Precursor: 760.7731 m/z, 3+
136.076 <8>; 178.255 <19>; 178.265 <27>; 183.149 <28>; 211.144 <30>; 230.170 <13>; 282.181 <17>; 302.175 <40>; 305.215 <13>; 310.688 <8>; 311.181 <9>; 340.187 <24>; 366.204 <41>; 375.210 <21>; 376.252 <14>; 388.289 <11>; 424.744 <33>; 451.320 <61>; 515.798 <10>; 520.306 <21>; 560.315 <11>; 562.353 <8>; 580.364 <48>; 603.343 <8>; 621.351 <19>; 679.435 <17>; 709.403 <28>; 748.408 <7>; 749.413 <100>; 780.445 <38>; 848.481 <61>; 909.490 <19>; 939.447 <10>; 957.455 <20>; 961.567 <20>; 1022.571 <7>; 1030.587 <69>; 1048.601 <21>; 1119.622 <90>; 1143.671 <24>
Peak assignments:
183.149: int. IP-CO
211.144: int. IP
305.215: tag ion
340.187: int. PLE
451.320: y1
520.306: b2
560.315: y7 2+
562.353: y2-H2O
580.364: y2
603.343: b3-H2O
621.351: b3
709.403: y3
749.413: b4
780.445: y4
848.481: b5
909.490: y5
961.567: b6
1022.571: y6
1030.587: b7-H2O
1048.601: b7
1119.622: y7
1143.671: b8-H2O
Proposed sequence: (tmtpro)-SQTQVISIPLEAEEK(tmtpro)
Assignment confidence: high
Modified residues: a TMTpro tag on the N-terminus and a TMTpro tag on K15 | Molecular formula: C88[13C]14H172N20[15N]4O33 | Calculated monoisotopic mass: 2279.2870 Da | Cleavages seen: 13 of 14 | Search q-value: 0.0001 | Protein: AHNAK nucleoprotein 2 (Ahnak2, A0A7N9VR94) | Protein positions: 2947-2961

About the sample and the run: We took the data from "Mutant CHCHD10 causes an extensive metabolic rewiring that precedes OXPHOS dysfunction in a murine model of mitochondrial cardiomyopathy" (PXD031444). The origin of the sample is Mus musculus. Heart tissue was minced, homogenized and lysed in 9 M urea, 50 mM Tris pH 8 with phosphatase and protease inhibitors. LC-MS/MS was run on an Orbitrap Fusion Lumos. Experimental condition: material: heart. Proteolysis: trypsin. Fragment spectra were generated by HCD and measured on Orbitrap Fusion Lumos.